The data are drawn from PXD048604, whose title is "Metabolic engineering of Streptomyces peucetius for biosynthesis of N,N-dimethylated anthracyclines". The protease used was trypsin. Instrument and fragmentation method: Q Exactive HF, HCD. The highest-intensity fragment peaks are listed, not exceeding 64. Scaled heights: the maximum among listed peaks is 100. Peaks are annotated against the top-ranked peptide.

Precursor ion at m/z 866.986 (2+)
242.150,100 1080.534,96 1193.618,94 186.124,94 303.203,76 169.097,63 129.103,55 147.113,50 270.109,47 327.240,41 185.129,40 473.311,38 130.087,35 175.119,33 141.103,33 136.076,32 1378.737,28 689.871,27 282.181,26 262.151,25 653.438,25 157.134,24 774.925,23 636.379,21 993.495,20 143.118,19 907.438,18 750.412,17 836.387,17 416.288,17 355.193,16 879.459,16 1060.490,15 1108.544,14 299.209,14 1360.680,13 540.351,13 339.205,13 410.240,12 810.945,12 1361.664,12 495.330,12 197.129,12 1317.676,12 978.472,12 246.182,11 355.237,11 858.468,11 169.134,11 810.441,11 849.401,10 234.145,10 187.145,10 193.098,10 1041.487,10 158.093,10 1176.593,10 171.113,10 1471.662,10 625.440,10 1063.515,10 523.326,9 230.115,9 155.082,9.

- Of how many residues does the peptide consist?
  Its length is 16 residues.

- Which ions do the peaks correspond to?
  {"y(1)-H2O": 129.103, "y(1)-NH3": 130.087, "immonium Y": 136.076, "internal GL-CO": 143.118, "y(1)": 147.113, "a(2)": 157.134, "internal GL": 171.113, "b(2)": 185.129, "b(3)": 242.150, "y(2)": 246.182, "internal LK[Carbamidomethyl]": 299.209, "y(3)": 303.203, "a(4)": 327.240, "b(4)": 355.237, "y(4)": 416.288, "y(5)": 473.311, "b(5)-NH3": 523.326, "b(5)": 540.351, "a(6)": 625.440, "y(6)": 636.379, "b(6)": 653.438, "y(12)(2+)": 689.871, "y(7)": 750.412, "y(14)(2+)": 774.925, "y(15)(2+)": 810.441, "y(15)(2+) isotope": 810.945, "parent-NH3(2+)": 858.468, "y(8)": 879.459, "y(9)": 993.495, "y(10)-NH3": 1063.515, "y(10)": 1080.534, "y(11)-NH3": 1176.593, "y(11)": 1193.618, "b(12)": 1317.676, "y(12)": 1378.737}

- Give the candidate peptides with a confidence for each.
  LAGLK[Carbamidomethyl]LSNENYGIGVK
Est. probability: 90%
Other possibilities: none in contention

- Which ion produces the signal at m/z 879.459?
  m/z 879.459 represents y(8), namely the last 8 residues (ENYGIGVK), charge 1+.

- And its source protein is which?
  Glutamate ABC transporter substrate-binding protein (OGH68_27325, A0ABY6ICR7), residues 216 to 231.